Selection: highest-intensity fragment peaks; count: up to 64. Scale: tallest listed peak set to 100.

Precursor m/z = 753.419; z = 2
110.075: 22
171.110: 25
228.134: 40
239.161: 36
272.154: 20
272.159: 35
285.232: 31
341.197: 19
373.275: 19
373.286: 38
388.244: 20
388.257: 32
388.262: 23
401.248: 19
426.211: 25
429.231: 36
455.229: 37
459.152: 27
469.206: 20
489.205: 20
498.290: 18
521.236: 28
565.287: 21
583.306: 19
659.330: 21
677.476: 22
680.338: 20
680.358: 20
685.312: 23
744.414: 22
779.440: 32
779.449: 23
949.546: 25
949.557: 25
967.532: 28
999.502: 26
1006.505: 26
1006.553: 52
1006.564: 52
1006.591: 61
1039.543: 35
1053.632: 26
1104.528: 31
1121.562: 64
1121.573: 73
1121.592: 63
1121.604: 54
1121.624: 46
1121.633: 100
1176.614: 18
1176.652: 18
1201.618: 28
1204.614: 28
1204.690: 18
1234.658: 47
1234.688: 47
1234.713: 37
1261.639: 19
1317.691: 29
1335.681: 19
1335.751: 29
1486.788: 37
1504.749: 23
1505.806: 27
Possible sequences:
  AVTLDGGLVYEAGLK (very strong)
Modified residues: none; Chemical formula: C68H112N16O22; Monoisotopic mass: 1504.8137 Da; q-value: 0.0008
Annotated peaks:
1121.59: y11
1006.55: y10
1234.66: y12
272.16: b3
388.26: y4
779.44: y7
1317.69: y13-H2O
1505.81: parent
171.11: b2
949.55: y9
744.41: parent-H2O(2+)
680.36: y6

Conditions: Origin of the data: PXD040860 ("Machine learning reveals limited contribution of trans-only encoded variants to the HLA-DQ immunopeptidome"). The sample originates from Homo sapiens. Experimental condition: run type: fraction series; strain: IHW09043; material: HLA-homozygous B lymphoblastoid cells; medium: RPMI with 15% fetal bovine serum and sodium pyruvate; extract: HLA-DQ-bound peptides (SPVL3 antibody affinity eluate); fraction: RP-HPLC fraction 22. Digestion: none; peptides measured without protease treatment. The measurements were made on TripleTOF 5600.